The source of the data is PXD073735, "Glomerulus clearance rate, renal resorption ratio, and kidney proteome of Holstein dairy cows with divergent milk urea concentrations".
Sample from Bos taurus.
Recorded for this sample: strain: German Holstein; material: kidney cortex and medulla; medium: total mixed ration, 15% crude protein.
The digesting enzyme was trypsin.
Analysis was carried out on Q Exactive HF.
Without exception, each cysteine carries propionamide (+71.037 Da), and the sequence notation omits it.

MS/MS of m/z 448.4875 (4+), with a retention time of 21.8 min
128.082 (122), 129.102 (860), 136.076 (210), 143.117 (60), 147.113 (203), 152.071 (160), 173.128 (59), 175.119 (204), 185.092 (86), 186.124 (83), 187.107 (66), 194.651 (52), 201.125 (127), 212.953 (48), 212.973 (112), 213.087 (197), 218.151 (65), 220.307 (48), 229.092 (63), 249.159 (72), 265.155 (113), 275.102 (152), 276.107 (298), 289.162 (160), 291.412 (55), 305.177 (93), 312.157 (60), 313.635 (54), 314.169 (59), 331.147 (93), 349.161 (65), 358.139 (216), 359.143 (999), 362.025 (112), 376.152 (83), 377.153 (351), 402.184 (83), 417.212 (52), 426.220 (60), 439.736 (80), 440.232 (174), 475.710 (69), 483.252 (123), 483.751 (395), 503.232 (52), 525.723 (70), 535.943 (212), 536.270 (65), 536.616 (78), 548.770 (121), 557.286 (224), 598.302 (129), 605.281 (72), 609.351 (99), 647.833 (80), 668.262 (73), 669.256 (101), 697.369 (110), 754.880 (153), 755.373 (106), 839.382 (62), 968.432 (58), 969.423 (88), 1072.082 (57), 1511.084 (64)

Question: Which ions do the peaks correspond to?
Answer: 136.076: imm. Y, 175.119: y1, 186.124: b2, 289.162: y4-18(2+), 475.710: y7-18(2+), 535.943: y13(3+), 548.770: y8(2+), 598.302: y9(2+), 647.833: y10(2+), 697.369: y11(2+), 754.880: y12(2+), 839.382: y6, 968.432: y7

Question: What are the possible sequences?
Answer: {"GKPDVVVKEDEEYKR": "99%"}

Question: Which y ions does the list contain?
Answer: y1, y6, y7, y8, y9, y10, y11, y12 and y13.

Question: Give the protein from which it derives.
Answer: Acetyl-CoA acetyltransferase, mitochondrial (ACAT1, Q29RZ0), residues 239 to 253.

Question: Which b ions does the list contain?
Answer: b2.

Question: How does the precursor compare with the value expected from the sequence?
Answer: The computed m/z is 448.4875; the error is therefore -0.1 ppm.